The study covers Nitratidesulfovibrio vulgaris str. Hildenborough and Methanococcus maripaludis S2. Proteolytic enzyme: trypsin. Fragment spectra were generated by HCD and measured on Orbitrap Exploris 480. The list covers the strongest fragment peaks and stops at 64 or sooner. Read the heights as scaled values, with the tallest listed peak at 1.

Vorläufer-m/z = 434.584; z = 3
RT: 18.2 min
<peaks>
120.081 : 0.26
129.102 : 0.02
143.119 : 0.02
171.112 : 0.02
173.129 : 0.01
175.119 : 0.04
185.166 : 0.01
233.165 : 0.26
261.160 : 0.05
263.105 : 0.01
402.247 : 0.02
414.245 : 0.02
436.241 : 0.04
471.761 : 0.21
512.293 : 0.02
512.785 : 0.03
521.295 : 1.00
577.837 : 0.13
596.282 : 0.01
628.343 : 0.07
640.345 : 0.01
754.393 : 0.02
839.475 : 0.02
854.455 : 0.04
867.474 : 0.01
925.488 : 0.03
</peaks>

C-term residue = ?
Arginine [R].

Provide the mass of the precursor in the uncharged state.
1300.730 Da [(m/z − 1.00728) × 3].

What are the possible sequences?
1. FIVASRPENLR | 99%

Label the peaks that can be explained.
| m/z | ion |
|---|---|
| 175.119 | y_1 |
| 402.247 | y_3 |
| 628.343 | y_5 |
| 436.241 | y_7²⁺ |
| 471.761 | y_8²⁺ |
| 521.295 | y_9²⁺ |
| 577.837 | y_10²⁺ |
| 261.160 | b_2 |
| 854.455 | y_7-NH3 |
| 925.488 | y_8-NH3 |
| 512.293 | y_9-H2O²⁺ |
| 512.785 | y_9-NH3²⁺ |
| 233.165 | a_2 |
| 143.119 | VA-CO internal |
| 171.112 | VA internal |
| 414.245 | VASR internal |
| 120.081 | immonium F |

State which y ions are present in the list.
y1, y3, y5, y7, y8, y9 and y10.

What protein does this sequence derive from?
ADP-specific phosphofructokinase (pfkC, Q6LXQ3, Methanococcus maripaludis), residues 195 to 205.

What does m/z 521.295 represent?
m/z 521.295 is due to y_9²⁺, that is, the last 9 residues (VASRPENLR), charge 2+.

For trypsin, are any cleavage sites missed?
None were missed.